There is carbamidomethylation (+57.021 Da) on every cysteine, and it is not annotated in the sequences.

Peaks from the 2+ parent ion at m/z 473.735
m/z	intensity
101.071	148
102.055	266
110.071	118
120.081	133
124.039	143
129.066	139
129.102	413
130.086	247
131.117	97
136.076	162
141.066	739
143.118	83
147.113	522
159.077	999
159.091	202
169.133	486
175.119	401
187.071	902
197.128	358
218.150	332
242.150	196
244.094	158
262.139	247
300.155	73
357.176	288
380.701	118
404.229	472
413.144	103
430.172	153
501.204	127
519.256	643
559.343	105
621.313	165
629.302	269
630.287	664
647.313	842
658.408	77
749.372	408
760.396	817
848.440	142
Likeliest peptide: GEIQDWAK [0.99]
Mods: none
Formula: C42H63N11O14
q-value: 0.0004
Observed mass: 945.455 Da
Residues whose order the peaks leave open: G1-E2
Interpreted peaks: {"y1": 147.113, "y2": 218.150, "y3": 404.229, "y4": 519.256, "y5": 647.313, "y6": 760.396, "y6^2+": 380.701, "b2": 187.071, "b3": 300.155, "y1-H2O": 129.102, "y1-NH3": 130.086, "y5-H2O": 629.302, "y5-NH3": 630.287, "a2": 159.077, "internal IQ": 242.150, "internal QD": 244.094, "internal IQD": 357.176, "internal QDW": 430.172, "Imm-Q": 101.071, "Imm-E": 102.055, "Imm-W": 159.091}

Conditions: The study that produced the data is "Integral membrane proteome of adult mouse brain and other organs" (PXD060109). Species: Mus musculus. Experimental condition: genotype: wild type; material: kidney; extract: integral membrane fraction (carbonate-extracted); time: adult. Proteolytic enzyme: trypsin.